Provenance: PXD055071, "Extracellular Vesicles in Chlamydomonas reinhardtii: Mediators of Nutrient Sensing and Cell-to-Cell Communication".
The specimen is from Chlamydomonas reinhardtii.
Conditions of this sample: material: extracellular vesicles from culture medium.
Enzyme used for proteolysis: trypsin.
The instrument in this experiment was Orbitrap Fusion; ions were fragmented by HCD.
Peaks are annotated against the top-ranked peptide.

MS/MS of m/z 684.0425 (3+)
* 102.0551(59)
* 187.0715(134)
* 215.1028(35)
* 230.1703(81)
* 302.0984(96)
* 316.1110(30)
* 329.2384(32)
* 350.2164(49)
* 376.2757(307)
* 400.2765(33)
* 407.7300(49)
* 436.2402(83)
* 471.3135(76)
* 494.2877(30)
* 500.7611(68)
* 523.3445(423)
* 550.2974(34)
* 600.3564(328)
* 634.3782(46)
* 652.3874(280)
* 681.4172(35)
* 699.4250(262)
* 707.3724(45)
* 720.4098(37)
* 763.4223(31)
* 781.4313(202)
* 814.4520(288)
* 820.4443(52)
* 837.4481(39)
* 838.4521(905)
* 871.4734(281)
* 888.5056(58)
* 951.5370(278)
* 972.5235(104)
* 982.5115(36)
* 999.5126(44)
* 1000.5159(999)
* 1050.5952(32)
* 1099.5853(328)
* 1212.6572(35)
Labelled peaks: y1 +K[+229.1629] = 376.2757; y2 +F = 523.3445; y3 +E = 652.3874; y4 +E = 781.4313; y5 +G = 838.4521; y6 +L = 951.5370; y7 +V = 1050.5952; b1 +[+229.1629]-V = 329.2384; b2 +A = 400.2765; b3 +A = 471.3135; b4 +E = 600.3564; b5 +V = 699.4250; b6 +D = 814.4520; b7 +G = 871.4734; b8 +E = 1000.5159; b9 +V = 1099.5853; y3-18 = 634.3782; y4-18 = 763.4223; y5-18 = 820.4443; b5-18 = 681.4172; b8-18 = 982.5115; a8 = 972.5235; internal GE = 187.0715; internal VD = 215.1028; internal DGE = 302.0984; imm E = 102.0551; cleaved tag = 230.1703
Peptide matches: {"[+229.1629]-VAAEVDGEVLGEEFK[+229.1629]": "99%"}
Mods: a TMT 6/10/11-plex tag on the N-terminus and a TMT 6/10/11-plex tag on K15
Elemental formula: C86[13C]8H150N18[15N]2O30
Theoretical neutral mass: 2049.1036 Da
Precursor error: +1.0 ppm
Explained intensity: 91%
Measured neutral mass: 2049.106 Da
Residues whose order the peaks leave open: none